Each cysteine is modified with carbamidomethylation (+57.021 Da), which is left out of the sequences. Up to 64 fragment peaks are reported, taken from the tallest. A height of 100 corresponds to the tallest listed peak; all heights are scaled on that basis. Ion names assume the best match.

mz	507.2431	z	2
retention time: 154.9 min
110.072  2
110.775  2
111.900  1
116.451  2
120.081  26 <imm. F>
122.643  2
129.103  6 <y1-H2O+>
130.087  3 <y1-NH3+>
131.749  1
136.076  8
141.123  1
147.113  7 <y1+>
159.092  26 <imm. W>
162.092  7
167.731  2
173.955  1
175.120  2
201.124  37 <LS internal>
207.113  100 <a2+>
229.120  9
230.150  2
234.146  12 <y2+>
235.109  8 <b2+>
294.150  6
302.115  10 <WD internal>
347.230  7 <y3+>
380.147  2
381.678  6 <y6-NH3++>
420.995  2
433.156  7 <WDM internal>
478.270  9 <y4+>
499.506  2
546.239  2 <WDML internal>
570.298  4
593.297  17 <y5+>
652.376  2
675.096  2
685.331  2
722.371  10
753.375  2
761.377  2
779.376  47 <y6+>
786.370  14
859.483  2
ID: SFWDMLSK
ID confidence: secure
PTMs: none
Theoretical neutral mass: 1012.4688 Da
Precursor mass error: +2.8 ppm
Bonds covered: 6 of 7
Protein match: KICSTOR complex protein SZT2 (SZT2, Q5T011)
Residues: 2443-2450
Organism: Homo sapiens

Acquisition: Biological source: Homo sapiens. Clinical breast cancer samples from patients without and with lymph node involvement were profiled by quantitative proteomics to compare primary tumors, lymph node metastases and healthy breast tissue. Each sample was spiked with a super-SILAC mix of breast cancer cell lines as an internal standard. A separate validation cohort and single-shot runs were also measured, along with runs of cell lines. Sample conditions: material: cell line. The proteins underwent trypsin digestion. The method of fragmentation was HCD.